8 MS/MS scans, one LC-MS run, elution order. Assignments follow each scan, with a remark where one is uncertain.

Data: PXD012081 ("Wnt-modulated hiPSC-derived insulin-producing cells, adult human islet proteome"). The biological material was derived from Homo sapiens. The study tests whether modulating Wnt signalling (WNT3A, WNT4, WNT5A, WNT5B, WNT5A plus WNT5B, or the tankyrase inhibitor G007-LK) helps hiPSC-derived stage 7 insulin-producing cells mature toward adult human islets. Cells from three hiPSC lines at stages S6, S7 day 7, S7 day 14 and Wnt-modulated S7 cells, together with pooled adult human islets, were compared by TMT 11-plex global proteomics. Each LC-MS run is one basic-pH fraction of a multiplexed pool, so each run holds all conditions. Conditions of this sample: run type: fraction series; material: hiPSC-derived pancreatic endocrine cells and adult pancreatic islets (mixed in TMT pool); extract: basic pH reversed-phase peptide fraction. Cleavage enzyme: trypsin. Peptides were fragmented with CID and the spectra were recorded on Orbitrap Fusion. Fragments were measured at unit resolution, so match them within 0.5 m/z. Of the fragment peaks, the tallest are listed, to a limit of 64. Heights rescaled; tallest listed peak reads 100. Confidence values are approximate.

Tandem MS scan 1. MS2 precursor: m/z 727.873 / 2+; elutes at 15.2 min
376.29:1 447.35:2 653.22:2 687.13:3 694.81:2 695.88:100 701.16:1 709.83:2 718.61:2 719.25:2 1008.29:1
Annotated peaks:
y1 +K[TMT6plex] 376.29
y2 +A 447.35
Peptide matches:
1. [TMT6plex]-EMQM[Oxidation]NEAK[TMT6plex], 0.50
2. [TMT6plex]-EM[Oxidation]QMNEAK[TMT6plex], 0.40
The peaks do not settle the modification site.
Species: Homo sapiens | Precursor neutral mass: 1453.731 Da

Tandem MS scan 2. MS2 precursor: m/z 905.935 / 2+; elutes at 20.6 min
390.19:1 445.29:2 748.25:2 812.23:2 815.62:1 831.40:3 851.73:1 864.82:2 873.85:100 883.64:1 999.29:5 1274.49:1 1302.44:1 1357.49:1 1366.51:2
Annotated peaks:
y4 445.29
y8 831.40
y10 +PA 999.29
b1 +[TMT6plex]-C[Carbamidomethyl] 390.19
b5 812.23
b11 1366.51
Peptide matches:
1. [TMT6plex]-C[Carbamidomethyl]M[Oxidation]SSTPAGSIEAQAR, 0.90
Cleavages seen: 4 of 14 | Species: Homo sapiens | Precursor neutral mass: 1809.855 Da

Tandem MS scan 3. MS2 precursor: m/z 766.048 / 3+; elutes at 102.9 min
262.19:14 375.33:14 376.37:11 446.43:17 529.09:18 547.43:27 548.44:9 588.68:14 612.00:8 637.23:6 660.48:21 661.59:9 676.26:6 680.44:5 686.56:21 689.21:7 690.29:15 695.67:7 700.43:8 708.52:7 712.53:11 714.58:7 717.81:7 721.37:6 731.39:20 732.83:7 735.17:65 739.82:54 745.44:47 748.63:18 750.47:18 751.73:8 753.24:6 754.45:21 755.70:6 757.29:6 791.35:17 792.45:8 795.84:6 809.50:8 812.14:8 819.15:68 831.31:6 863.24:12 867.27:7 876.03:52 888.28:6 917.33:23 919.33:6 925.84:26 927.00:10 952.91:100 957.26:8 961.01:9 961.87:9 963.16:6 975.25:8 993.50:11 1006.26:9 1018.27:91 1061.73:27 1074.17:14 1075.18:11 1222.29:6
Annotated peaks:
y2 +SR 262.19
y3 +I 375.33
y4 +A 446.43
y5 +T 547.43
y6 +L 660.48
y11++ 612.00
b9++ 588.68
b13++ 819.15
b16++ +LTA 961.87
b17++ +I 1018.27
b18++ +S 1061.73
b11-H2O++ 680.44
a5 745.44
y5 13C 548.44
Peptide matches:
1. [TMT6plex]-NLSNDDSVTDSQMLTAISR, 0.90
Cleavages seen: 8 of 18 | Species: Homo sapiens | Precursor neutral mass: 2295.122 Da

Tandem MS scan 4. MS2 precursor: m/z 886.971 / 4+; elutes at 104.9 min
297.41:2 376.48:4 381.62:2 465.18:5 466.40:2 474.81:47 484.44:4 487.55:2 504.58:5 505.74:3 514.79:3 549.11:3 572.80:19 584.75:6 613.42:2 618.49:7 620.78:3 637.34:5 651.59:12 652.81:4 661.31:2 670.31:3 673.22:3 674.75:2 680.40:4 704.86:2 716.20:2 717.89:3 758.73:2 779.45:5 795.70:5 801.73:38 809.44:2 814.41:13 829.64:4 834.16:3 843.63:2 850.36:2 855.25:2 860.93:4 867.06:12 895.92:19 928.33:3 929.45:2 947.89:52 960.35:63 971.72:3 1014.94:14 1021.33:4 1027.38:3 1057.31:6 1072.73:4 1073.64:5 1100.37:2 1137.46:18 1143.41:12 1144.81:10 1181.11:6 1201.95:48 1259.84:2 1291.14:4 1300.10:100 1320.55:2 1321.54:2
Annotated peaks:
y1 +K[TMT6plex] 376.48
y2 +Q 504.58
y3 +F 651.59
y4 +Q 779.45
y6 +PA 947.89
y8++ +PV 572.80
y12++ 814.41
y14++ +K[TMT6plex]E 1057.31
y16++ +SC[Carbamidomethyl] 1181.11
b5 829.64
b12++ 895.92
b13++ +E 960.35
b17++ 1201.95
b19++ +PV 1300.10
y15++ or b16++ 1137.46
Peptide matches:
1. [TMT6plex]-NNEELVVSASC[Carbamidomethyl]K[TMT6plex]EPEQEPVPAQFQK[TMT6plex], 0.99
Cleavages seen: 11 of 24 | Species: Homo sapiens | Precursor neutral mass: 3543.855 Da

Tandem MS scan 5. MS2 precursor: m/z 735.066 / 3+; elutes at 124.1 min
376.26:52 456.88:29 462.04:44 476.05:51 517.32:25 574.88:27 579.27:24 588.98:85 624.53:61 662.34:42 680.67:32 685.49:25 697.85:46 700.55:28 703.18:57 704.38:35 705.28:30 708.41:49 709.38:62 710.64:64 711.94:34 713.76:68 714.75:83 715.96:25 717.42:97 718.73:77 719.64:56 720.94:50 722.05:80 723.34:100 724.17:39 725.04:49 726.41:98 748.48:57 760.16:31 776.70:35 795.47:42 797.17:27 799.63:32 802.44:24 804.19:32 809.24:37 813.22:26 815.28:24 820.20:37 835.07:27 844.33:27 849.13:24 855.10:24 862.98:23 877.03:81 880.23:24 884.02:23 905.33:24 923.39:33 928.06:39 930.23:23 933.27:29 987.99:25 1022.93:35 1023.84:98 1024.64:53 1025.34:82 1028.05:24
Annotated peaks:
y4 579.27
y5 +E 708.41
y6 +T 809.24
y13++ 923.39
b6++ 588.98
b7++ +A 624.53
b8++ +F 697.85
b9++ +T 748.48
b10++ +E 813.22
b11++ +Q 877.03
Peptide matches:
1. [TMT6plex]-EK[TMT6plex]FSPEAFTEQLYR, 0.99
Cleavages seen: 7 of 13 | Species: Homo sapiens | Precursor neutral mass: 2202.176 Da

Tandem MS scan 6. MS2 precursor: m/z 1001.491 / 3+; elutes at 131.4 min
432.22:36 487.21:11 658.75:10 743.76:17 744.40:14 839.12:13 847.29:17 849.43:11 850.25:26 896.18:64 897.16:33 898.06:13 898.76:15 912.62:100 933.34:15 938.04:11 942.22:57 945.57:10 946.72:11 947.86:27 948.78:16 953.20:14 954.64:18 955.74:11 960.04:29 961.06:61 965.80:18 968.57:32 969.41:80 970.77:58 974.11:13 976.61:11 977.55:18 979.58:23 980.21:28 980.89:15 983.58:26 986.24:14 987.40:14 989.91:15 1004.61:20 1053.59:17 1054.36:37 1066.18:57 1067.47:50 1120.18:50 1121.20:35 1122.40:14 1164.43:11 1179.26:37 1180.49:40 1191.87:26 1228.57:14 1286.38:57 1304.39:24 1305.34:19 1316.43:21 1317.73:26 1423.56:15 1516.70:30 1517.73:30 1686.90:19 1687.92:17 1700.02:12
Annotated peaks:
y4 432.22
y7 +YED 839.12
y8 +G 896.18
y10 +AV 1066.18
y11 +L 1179.26
y12 +H 1316.43
y12++ 658.75
y14++ +GL 743.76
y16++ +PD 850.25
b5 847.29
b7 +LC[Carbamidomethyl] 1120.18
b9 +PS 1304.39
b14++ 912.62
b15++ +L 969.41
b16++ +A 1004.61
b17++ +V 1054.36
b19++ +GY 1164.43
b20++ +E 1228.57
y18++ or b6-H2O 942.22
b21++ or b9-H2O 1286.38
y8 13C 897.16
b7 13C 1121.20
b9 13C 1305.34
Peptide matches:
1. [TMT6plex]-QEVTC[Carbamidomethyl]LC[Carbamidomethyl]PSPDGLHLAVGYEDGSIR, 0.99
Cleavages seen: 13 of 24 | Species: Homo sapiens | Precursor neutral mass: 3001.451 Da

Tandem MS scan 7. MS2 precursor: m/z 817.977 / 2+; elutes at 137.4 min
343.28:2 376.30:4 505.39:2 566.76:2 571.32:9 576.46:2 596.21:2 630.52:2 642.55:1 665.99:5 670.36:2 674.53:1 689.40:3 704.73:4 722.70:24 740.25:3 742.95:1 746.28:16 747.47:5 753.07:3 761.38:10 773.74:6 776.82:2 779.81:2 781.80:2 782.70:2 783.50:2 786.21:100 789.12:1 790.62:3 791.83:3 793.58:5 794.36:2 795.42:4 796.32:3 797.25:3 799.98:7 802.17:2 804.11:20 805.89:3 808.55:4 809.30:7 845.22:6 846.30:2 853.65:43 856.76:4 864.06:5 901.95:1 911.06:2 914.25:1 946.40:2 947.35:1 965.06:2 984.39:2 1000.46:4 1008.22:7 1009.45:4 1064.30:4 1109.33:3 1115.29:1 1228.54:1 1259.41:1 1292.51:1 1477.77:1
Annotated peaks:
y1 +K[TMT6plex] 376.30
y2 +E 505.39
y4 +LA 689.40
b3 +[TMT6plex]-LLD 571.32
b4 +V 670.36
Peptide matches:
1. [TMT6plex]-LLDVM[Oxidation]ELAEK[TMT6plex], 0.90
Cleavages seen: 5 of 9 | Species: Homo sapiens | Precursor neutral mass: 1633.939 Da

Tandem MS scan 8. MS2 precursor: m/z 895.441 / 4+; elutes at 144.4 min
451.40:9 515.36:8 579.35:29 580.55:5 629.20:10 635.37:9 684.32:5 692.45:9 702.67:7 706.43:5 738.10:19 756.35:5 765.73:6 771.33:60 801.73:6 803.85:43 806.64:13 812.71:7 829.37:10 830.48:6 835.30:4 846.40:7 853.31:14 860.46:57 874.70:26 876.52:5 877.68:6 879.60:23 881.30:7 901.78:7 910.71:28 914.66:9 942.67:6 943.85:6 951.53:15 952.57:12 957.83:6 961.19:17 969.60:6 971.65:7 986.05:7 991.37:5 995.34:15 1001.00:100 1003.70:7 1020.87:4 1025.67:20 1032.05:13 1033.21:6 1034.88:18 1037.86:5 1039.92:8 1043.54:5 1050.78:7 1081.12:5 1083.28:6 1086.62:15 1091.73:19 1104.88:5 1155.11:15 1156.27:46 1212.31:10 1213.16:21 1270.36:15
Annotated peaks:
y3 +EM[Oxidation]R 451.40
y4 +Q 579.35
y5 +I 692.45
y6 +N 806.64
y12++ 756.35
b9++ 738.10
b10++ +M 803.85
b11++ +L 860.46
b12++ +T 910.71
b13++ +T 961.19
b14++ +F 1034.88
b15++ +N 1091.73
b16++ +E 1156.27
b18++ +ID 1270.36
y7-NH3 876.52
b14-H2O++ 1025.67
a3 801.73
Peptide matches:
1. [TMT6plex]-LK[TMT6plex]EAQNTC[Carbamidomethyl]AMLTTFNEIDM[Oxidation]SNIQEM[Oxidation]R, 0.99
Cleavages seen: 13 of 25 | Species: Homo sapiens | Precursor neutral mass: 3577.735 Da